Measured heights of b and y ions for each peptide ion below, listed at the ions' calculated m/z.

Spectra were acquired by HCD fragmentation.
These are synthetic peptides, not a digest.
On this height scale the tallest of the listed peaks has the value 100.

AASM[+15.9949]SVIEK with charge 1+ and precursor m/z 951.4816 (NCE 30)
(809.41,24) [y7]
(805.38,19) [b8]
(676.33,30) [b7]
(575.34,63) [y5]
(563.25,56) [b6]
(488.31,62) [y4]
(464.18,54) [b5]
(389.24,100) [y3]
(377.15,24) [b4]
(276.16,33) [y2]
(230.11,14) [b3]
(147.11,16) [y1]

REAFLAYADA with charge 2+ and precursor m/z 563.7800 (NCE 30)
(1037.51,5) [b9]
(922.48,30) [b8]
(851.44,45) [b7]
(688.38,100) [b6]
(617.34,23) [b5]
(504.26,6) [b4]
(461.74,2) [b8 2+]
(439.18,4) [y4]
(426.22,6) [b7 2+]
(357.19,1) [b3]
(344.69,9) [b6 2+]
(309.17,2) [b5 2+]
(276.12,9) [y3]
(205.08,40) [y2]

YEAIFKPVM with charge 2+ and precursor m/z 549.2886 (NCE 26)
(948.52,11) [b8]
(934.51,12) [y8]
(849.45,2) [b7]
(805.46,100) [y7]
(752.40,2) [b6]
(734.43,22) [y6]
(624.30,3) [b5]
(621.34,46) [y5]
(477.23,8) [b4]
(474.27,13) [y4]
(364.15,43) [b3]
(346.18,22) [y3]
(293.11,81) [b2]
(249.13,2) [y2]
(150.06,15) [y1]

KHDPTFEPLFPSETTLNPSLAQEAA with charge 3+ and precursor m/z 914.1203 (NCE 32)
(1212.60,77) [b10]
(1162.08,9) [b21 2+]
(1126.57,7) [b20 2+]
(1070.02,13) [b19 2+]
(1065.54,46) [b9]
(977.98,46) [b17 2+]
(952.45,6) [b8]
(920.96,25) [b16 2+]
(900.44,4) [y9]
(864.42,15) [b15 2+]
(855.40,100) [b7]
(813.89,8) [b14 2+]
(786.40,31) [y8]
(763.37,14) [b13 2+]
(726.36,31) [b6]
(698.85,3) [b12 2+]
(655.33,7) [b11 2+]
(606.81,59) [b10 2+]
(579.29,6) [b5]
(533.27,51) [b9 2+]
(489.23,6) [y5]
(478.24,4) [b4]
(476.73,61) [b8 2+]
(428.20,15) [b7 2+]
(418.19,14) [y4]
(381.19,34) [b3]
(363.68,4) [b6 2+]
(290.13,16) [y3]
(266.16,16) [b2]
(161.09,61) [y2]

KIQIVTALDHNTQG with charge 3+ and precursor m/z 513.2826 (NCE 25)
(956.44,5) [y9]
(855.40,7) [y8]
(784.36,12) [y7]
(754.48,44) [b7]
(731.90,19) [b13 2+]
(683.45,23) [b6]
(671.27,8) [y6]
(667.88,100) [b12 2+]
(617.35,32) [b11 2+]
(582.40,53) [b5]
(560.33,9) [b10 2+]
(483.33,74) [b4]
(434.29,8) [b8 2+]
(377.74,6) [b7 2+]
(370.24,10) [b3]
(342.23,34) [b6 2+]
(291.70,18) [b5 2+]
(204.10,9) [y2]

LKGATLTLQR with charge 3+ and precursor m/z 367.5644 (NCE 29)
(685.42,3) [b7]
(584.38,9) [b6]
(517.31,100) [y4]
(471.29,19) [b5]
(416.26,90) [y3]
(370.24,1) [b4]
(303.18,67) [y2]
(259.16,3) [y4 2+]
(242.19,7) [b2]
(208.63,6) [y3 2+]
(175.12,46) [y1]

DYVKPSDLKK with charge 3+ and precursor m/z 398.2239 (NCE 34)
(815.50,7) [y7]
(805.37,2) [b7]
(690.35,2) [b6]
(687.40,100) [y6]
(590.35,13) [y5]
(539.32,7) [y9 2+]
(503.32,4) [y4]
(457.79,5) [y8 2+]
(408.25,20) [y7 2+]
(388.29,16) [y3]
(344.21,16) [y6 2+]
(279.10,16) [b2]
(275.21,17) [y2]
(194.65,14) [y3 2+]
(147.11,36) [y1]

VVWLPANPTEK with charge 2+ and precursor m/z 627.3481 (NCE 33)
(1055.55,11) [y9]
(869.47,15) [y8]
(756.39,100) [y7]
(659.34,4) [y6]
(588.30,7) [y5]
(528.28,7) [y9 2+]
(498.31,3) [b4]
(474.26,25) [y4]
(385.22,20) [b3]
(378.70,10) [y7 2+]
(199.14,13) [b2]
(147.11,7) [y1]

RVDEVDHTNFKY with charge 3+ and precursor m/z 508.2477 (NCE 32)
(1213.56,3) [b10]
(1066.49,6) [b9]
(952.45,2) [b8]
(924.42,4) [y7]
(851.40,16) [b7]
(809.39,3) [y6]
(714.34,100) [b6]
(672.34,13) [y5]
(671.33,15) [b11 2+]
(607.28,46) [b10 2+]
(599.31,14) [b5]
(576.77,2) [y9 2+]
(533.75,89) [b9 2+]
(500.25,46) [b4]
(476.73,44) [b8 2+]
(457.24,4) [y3]
(426.20,40) [b7 2+]
(405.20,5) [y6 2+]
(371.20,22) [b3]
(310.18,13) [y2]
(256.18,3) [b2]
(182.08,60) [y1]

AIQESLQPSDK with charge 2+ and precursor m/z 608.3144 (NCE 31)
(1031.50,24) [y9]
(903.44,39) [y8]
(774.40,31) [y7]
(687.37,9) [y6]
(574.28,11) [y5]
(529.26,4) [b5]
(516.25,8) [y9 2+]
(446.22,100) [y4]
(442.23,3) [b4]
(349.17,5) [y3]
(313.19,14) [b3]
(262.14,6) [y2]
(185.13,18) [b2]
(147.11,14) [y1]

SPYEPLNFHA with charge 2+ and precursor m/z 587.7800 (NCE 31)
(990.47,26) [y8]
(948.45,3) [b8]
(827.40,17) [y7]
(801.38,2) [b7]
(698.36,100) [y6]
(601.31,8) [y5]
(544.26,18) [y9 2+]
(543.26,1) [b9 2+]
(488.23,11) [y4]
(477.20,22) [b4]
(374.18,10) [y3]
(349.68,14) [y6 2+]
(348.16,23) [b3]
(227.11,25) [y2]
(185.09,30) [b2]

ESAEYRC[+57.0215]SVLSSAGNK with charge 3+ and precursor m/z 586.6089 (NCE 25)
(1082.46,6) [b9]
(862.46,2) [y9]
(814.89,12) [y15 2+]
(775.43,7) [y8]
(771.37,46) [y14 2+]
(735.85,22) [y13 2+]
(676.36,100) [y7]
(671.33,40) [y12 2+]
(589.80,17) [y11 2+]
(563.28,96) [y6]
(541.73,6) [b9 2+]
(492.20,1) [b8 2+]
(476.25,27) [y5]
(389.21,10) [y4]
(338.68,19) [y7 2+]
(318.18,5) [y3]
(282.14,6) [y6 2+]
(261.16,1) [y2]
(217.08,5) [b2]
(147.11,1) [y1]

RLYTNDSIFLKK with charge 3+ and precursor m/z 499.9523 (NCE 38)
(1110.56,2) [b9]
(963.49,5) [b8]
(850.41,34) [b7]
(763.37,100) [b6]
(735.48,13) [y6]
(648.44,15) [y5]
(648.35,49) [b5]
(535.36,78) [y4]
(534.30,51) [b4]
(433.26,93) [b3]
(388.29,37) [y3]
(382.19,6) [b6 2+]
(368.24,1) [y6 2+]
(275.21,76) [y2]
(270.19,44) [b2]
(268.18,7) [y4 2+]
(267.66,2) [b4 2+]
(147.11,28) [y1]